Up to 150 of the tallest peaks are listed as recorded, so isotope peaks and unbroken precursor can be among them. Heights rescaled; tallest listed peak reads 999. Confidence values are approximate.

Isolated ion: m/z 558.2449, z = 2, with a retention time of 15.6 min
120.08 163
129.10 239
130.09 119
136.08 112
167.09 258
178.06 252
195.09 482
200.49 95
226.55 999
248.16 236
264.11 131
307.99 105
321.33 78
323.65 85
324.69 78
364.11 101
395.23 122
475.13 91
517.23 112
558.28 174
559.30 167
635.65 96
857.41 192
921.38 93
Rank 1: GHSM(+15.99)EYFTK (good)
Modifications: oxidation on M4
Molecular formula: C49H70N12O16S
Calculated mass: 1114.4753 Da
Bonds covered: 3 of 8
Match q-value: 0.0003
Order taken from the database: G1-H2, S3-Y6, T8-K9
Peak assignments: immonium F at 120.08; y1-H2O at 129.10; y1-NH3 at 130.09; immonium Y at 136.08; a2 at 167.09; b2 at 195.09; y2 at 248.16; b3-H2O at 264.11; int(SM(+15.99)E) at 364.11; y3 at 395.23; y7-CH4SO at 857.41

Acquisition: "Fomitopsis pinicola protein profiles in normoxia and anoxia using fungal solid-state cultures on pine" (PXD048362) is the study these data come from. The analysed material came from Fomitopsis pinicola. Digestion enzyme: trypsin. The instrument was Orbitrap Exploris 480.